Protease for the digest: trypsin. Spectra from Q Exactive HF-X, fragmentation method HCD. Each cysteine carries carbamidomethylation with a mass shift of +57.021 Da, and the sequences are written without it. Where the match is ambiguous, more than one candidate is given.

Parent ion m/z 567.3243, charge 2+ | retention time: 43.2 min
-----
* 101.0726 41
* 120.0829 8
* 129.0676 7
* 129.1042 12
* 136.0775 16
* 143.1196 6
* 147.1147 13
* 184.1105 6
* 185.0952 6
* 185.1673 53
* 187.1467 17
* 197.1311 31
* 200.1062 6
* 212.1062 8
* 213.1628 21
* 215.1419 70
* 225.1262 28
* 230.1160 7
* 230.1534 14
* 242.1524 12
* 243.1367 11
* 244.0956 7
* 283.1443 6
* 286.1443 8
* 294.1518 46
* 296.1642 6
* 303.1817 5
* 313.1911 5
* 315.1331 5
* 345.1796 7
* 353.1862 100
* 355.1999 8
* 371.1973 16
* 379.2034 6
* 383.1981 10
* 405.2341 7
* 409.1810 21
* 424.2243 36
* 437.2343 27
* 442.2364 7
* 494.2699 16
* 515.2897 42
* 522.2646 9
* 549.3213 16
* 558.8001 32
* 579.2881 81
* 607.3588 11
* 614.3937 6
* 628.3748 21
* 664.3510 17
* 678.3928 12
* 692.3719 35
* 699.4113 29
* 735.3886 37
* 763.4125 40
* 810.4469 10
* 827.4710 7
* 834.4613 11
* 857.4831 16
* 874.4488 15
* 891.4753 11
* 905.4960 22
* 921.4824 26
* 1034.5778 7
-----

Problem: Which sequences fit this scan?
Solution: VLDQALSLM(ox)K
Conf.: very strong, 99%

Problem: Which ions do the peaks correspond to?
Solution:
a2	185.1673
y2	294.1518
immonium Q	101.0726
y8	921.4824
b2	213.1628
y4	494.2699
y8-CH4SO	857.4831
y2-CH4SO	230.1534
y1	147.1147
y1-H2O	129.1042
y6	678.3928
y5	607.3588
y6-CH4SO	614.3937
Another precursor seems to contribute: QTAVADFVAGR/2 at m/z 567.81, with b2 230.1160, y3 303.1817, y5 549.3213, y6 664.3510, y7 735.3886, y8 834.4613, y9 905.4960